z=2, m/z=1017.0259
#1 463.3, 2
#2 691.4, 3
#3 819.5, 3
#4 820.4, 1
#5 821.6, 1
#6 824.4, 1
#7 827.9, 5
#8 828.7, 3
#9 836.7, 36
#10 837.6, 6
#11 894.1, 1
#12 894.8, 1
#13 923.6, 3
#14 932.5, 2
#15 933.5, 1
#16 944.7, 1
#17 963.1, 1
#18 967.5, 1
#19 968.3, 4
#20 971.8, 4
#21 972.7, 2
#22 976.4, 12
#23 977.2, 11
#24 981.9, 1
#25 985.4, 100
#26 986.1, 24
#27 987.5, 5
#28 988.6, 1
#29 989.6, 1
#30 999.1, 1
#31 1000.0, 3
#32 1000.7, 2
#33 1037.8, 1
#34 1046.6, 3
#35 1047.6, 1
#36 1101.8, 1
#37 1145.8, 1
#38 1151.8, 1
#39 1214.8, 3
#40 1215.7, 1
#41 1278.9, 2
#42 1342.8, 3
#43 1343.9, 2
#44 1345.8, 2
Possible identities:
1. M(+15.99)VDGIRSLVNLQNNSQTK (firm, 99%)
Mods: oxidation on M1; Molecular formula: C83H145N27O30S; Calculated monoisotopic mass: 2032.0371 Da; Precursor mass error: +0.1 ppm; Bond coverage: 5 of 17; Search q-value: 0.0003; Protein: Uncharacterized protein YdjO (ydjO, O34759); Position in protein: 50-67; Observed mass: 2032.037 Da; Stretches of unproven order: M1-D3, G4-V9, N13-K18
Interpreted peaks: y15^2 836.7 | b9 987.5 | y9 1046.6 | b12 1342.8 | y6 691.4 | y7 819.5 | b11 1214.8 | y8 932.5 | b12+i 1343.9 | y9+i 1047.6 | y7+i 820.4 | b9+i 988.6 | y8+i 933.5 | b11+i 1215.7

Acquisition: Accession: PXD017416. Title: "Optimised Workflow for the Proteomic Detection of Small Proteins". Taxonomy: Bacillus subtilis subsp. subtilis str. 168. Sample details: strain: 168 trp+; material: cells (intracellular proteins); extract: Lys-C digest; method: LTQ Orbitrap Elite, CID. Method used for fragmentation: CID. The fragment scans are low resolution (about ±0.5 m/z).